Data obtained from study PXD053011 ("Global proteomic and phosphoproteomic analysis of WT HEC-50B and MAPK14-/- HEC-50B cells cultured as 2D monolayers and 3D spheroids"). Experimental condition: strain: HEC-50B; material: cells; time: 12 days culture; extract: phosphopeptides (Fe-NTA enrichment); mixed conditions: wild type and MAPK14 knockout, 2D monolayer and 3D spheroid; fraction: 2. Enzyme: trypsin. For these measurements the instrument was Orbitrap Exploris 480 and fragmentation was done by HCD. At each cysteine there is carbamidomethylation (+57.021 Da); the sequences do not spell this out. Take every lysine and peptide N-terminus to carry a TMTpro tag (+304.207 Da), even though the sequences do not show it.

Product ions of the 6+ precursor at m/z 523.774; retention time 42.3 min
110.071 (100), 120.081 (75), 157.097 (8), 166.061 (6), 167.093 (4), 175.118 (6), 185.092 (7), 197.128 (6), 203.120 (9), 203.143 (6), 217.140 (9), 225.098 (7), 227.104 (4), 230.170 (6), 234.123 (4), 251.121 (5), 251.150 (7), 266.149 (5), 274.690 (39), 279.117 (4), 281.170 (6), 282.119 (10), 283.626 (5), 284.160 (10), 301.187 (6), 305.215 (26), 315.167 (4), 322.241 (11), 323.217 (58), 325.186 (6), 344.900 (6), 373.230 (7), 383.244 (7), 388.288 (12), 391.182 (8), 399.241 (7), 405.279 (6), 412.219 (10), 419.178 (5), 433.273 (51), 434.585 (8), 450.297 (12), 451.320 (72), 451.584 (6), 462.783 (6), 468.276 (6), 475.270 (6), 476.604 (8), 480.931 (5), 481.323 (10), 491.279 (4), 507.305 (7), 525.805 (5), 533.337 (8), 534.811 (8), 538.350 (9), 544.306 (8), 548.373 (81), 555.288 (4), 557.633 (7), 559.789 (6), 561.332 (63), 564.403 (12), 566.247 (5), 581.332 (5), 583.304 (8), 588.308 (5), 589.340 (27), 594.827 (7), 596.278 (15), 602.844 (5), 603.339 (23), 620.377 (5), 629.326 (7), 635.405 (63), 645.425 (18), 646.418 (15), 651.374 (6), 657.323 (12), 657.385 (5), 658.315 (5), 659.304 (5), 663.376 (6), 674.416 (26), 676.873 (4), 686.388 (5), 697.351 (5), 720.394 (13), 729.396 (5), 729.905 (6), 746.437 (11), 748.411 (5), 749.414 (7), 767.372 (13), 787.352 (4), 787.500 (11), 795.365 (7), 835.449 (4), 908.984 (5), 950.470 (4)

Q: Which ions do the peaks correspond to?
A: 451.320 y1, 548.373 y2, 274.690 y2++, 645.425 y3, 323.217 y3++, 602.844 y7++, 651.374 y8++, 434.585 y8+++, 433.273 b1, 561.332 b2, 674.416 b3, 787.500 b4, 462.783 b5++, 534.811 b7++, 603.339 b8++, 676.873 b9++, 451.584 b9+++, 835.449 b12++, 729.396 y10-H3PO4++, 544.306 b2-NH3, 657.385 b3-NH3, 525.805 b7-H2O++, 594.827 b8-NH3++, 405.279 a1, 533.337 a2, 646.418 a3, 225.098 int HS, 251.121 int FM-CO, 251.150 int IH, 279.117 int FM, 282.119 int HSG, 419.178 int HSGH, 657.323 int PHREH, 110.071 H immonium, 120.081 F immonium, 305.215 intact tag, 729.905 y10-H3PO4++ isotope

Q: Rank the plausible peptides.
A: QQIIHSGHFMVSS[Phospho]PHREHPPK
How sure: highly likely, 85%
Alternative assignments: QQIIHSGHFMVS[Phospho]SPHREHPPK [less likely, 15%]
These differ only in where the modification sits.

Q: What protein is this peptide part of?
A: MLX-interacting protein (MLXIP, Q9HAP2), residues 74 to 94.

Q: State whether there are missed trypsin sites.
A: Number missed: 1, directly after R16.

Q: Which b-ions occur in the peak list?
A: b1, b2, b3, b4, b5, b7, b8, b9 and b12.